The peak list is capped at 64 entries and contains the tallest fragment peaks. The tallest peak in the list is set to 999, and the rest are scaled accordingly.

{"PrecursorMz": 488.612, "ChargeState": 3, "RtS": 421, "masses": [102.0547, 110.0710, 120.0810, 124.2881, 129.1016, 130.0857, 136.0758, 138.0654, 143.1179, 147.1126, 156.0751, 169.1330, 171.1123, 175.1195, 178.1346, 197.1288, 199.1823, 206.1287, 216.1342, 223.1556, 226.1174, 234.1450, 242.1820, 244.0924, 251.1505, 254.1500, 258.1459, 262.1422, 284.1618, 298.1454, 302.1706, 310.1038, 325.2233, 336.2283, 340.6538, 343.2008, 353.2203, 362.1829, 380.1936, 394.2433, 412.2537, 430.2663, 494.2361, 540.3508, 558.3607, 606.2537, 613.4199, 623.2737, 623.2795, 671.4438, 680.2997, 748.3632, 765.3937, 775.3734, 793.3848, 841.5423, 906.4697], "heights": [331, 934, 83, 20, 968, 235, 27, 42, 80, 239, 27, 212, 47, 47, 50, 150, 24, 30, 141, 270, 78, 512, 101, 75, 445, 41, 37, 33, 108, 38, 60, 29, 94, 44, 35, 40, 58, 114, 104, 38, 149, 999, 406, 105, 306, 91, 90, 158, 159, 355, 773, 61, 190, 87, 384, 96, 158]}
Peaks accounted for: immonium E = 102.05, immonium H = 110.07, y1-H2O = 129.10, y1-NH3 = 130.09, int. GI-CO = 143.12, y1 = 147.11, int. PV-CO = 169.13, int. GI = 171.11, int. PV = 197.13, y2-H2O = 216.13, a2 = 223.16, y2 = 234.15, int. EN = 244.09, b2 = 251.15, int. PVS = 284.16, int. KPV = 325.22, y6(2+) = 336.23, b6(2+) = 340.65, b3-H2O = 362.18, b3 = 380.19, y4-H2O = 412.25, y4 = 430.27, b4 = 494.24, y5-H2O = 540.35, y5 = 558.36, b5-NH3 = 606.25, b5 = 623.28, y6 = 671.44, b6 = 680.30, a7 = 765.39, b7-H2O = 775.37, b7 = 793.38, b8 = 906.47
Sequence: HLENEGIIKPVSK [almost certain]
Molecular formula: C65H110N18O20
Calculated mass: 1462.8144 Da
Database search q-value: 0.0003

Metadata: The proteins were cleaved with trypsin.